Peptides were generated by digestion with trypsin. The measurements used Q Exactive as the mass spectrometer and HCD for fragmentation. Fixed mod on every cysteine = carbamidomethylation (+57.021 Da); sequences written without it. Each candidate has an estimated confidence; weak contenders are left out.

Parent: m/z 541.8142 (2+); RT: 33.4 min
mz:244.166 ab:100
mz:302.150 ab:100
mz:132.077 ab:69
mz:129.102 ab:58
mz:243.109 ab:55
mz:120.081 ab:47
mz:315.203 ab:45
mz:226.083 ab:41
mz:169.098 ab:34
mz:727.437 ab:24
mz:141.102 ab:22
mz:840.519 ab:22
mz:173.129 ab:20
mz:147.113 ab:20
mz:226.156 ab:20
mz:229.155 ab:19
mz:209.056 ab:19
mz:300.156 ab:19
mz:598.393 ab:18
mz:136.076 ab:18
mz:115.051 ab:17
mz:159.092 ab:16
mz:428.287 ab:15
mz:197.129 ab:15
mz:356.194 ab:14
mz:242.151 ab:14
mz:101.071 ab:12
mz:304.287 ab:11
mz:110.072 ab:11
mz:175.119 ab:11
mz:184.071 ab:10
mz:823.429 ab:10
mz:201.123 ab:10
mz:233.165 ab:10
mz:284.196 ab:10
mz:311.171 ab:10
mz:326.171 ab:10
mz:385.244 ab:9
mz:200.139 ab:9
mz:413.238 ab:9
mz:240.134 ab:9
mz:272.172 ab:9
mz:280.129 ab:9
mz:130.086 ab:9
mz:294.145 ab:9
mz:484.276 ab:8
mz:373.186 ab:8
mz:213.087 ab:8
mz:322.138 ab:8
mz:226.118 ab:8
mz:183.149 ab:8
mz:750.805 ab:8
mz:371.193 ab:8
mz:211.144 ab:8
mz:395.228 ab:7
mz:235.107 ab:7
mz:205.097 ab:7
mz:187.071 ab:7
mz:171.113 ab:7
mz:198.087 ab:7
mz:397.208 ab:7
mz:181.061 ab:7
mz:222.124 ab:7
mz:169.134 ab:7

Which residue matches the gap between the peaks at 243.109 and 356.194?
A difference of 113.085 is observed; it matches leucine or isoleucine (L/I), residue mass 113.084.

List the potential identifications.
NQLEGIIAPK
Conf.: high, 99%
Competing matches: none found

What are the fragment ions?
147.113: y1
244.166: y2
315.203: y3
428.287: y4
598.393: y6
727.437: y7
840.519: y8
243.109: b2
356.194: b3
129.102: y1-H2O
130.086: y1-NH3
226.156: y2-H2O
226.083: b2-NH3
284.196: internal GII
300.156: internal LEG
371.193: internal QLE
413.238: internal LEGI
101.071: imm. Q

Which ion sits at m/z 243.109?
You are looking at b2 at m/z 243.109, which corresponds to the first 2 residues (NQ), charge 1+.

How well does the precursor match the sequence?
Compared with the calculated m/z (541.8139), the error amounts to +0.6 ppm.